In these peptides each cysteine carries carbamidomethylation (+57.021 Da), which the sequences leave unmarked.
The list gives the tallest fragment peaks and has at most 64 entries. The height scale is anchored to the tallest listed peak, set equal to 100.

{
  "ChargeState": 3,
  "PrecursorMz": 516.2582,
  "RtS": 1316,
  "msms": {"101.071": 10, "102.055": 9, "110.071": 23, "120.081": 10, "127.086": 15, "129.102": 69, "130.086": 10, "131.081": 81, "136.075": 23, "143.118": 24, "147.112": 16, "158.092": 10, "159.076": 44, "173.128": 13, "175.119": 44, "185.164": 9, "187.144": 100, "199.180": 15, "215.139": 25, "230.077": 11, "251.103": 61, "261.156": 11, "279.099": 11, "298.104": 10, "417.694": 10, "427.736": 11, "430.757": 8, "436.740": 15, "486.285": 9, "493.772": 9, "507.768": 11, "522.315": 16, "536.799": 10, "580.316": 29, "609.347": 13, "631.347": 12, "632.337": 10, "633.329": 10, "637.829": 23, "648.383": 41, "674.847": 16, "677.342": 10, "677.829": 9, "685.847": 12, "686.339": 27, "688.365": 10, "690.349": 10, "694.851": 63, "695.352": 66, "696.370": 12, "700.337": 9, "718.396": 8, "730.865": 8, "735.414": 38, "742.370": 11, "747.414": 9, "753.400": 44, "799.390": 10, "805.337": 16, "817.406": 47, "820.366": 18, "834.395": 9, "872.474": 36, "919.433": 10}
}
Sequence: SANDSTVHSPFTKR 0.99
PTMs: none
Elemental formula: C65H103N21O23
Error: -0.5 ppm
Bonds covered: 8 of 13
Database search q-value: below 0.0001
Residues the ladder does not order: S1-A2, T6-V7, P10-K13
Annotated peaks: 175.119 -> y1+ +R, 648.383 -> y5+, 735.414 -> y6+ +S, 872.474 -> y7+ +H, 436.740 -> y7++, 536.799 -> y9++ +TV, 580.316 -> y10++ +S, 637.829 -> y11++ +D, 694.851 -> y12++ +N, 159.076 -> b2+ +SA, 158.092 -> y1-NH3+, 427.736 -> y7-H2O++, 685.847 -> y12-H2O++, 686.339 -> y12-NH3++, 677.829 -> b13-H2O++, 131.081 -> a2+, 110.071 -> imm. H, 120.081 -> imm. F, 695.352 -> y12++ 13C

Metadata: Sample source (organism): Mus musculus. Conditions of this sample: material: keratinocytes; genotype: Cre-inducible TurboID-MAP3K1 transgenic. The enzyme used for digestion was trypsin. The peptide ions were fragmented by HCD; the mass spectrometer was Orbitrap Eclipse.